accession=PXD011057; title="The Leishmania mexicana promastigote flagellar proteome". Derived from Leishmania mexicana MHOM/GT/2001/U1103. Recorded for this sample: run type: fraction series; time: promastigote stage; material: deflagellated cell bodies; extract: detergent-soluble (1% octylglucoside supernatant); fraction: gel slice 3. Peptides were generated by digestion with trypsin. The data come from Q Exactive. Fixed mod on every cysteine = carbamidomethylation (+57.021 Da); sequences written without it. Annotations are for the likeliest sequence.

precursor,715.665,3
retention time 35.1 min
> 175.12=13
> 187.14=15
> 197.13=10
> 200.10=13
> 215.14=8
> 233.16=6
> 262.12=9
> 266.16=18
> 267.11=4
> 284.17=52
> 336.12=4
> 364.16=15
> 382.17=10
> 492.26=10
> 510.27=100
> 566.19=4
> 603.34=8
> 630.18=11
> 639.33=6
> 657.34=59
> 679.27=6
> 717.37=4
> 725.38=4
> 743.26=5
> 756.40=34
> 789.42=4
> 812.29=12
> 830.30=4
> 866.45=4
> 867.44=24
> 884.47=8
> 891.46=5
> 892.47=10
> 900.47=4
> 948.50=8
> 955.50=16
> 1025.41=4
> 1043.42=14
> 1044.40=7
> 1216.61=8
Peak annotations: {"200.10": "AQ internal", "262.12": "GGF internal", "266.16": "y2-H2O", "267.11": "EH internal", "284.17": "y2", "336.12": "b3", "364.16": "PEH internal", "492.26": "y4-H2O", "510.27": "y4", "566.19": "b5-CH4SO", "630.18": "b5", "639.33": "y5-H2O", "657.34": "y5", "679.27": "b6-CH4SO", "756.40": "y6", "812.29": "b7-H2O", "830.30": "b7", "866.45": "y7-H2O", "867.44": "y7-NH3", "884.47": "y7", "955.50": "y8", "1025.41": "b10-H2O", "1043.42": "b10", "1216.61": "y11"}
First choice: YGDM(ox)M(ox)LSVGGFAQVFPEHK (high, 99%)
Theoretical neutral mass: 2143.9707 Da | Bonds covered: 11 of 18 | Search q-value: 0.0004 | From protein: Plasma membrane ATPase (LMXM_18_1520, E9ART6) | Position in protein: 568-586 | Species: Leishmania mexicana | Precursor neutral mass: 2143.973 Da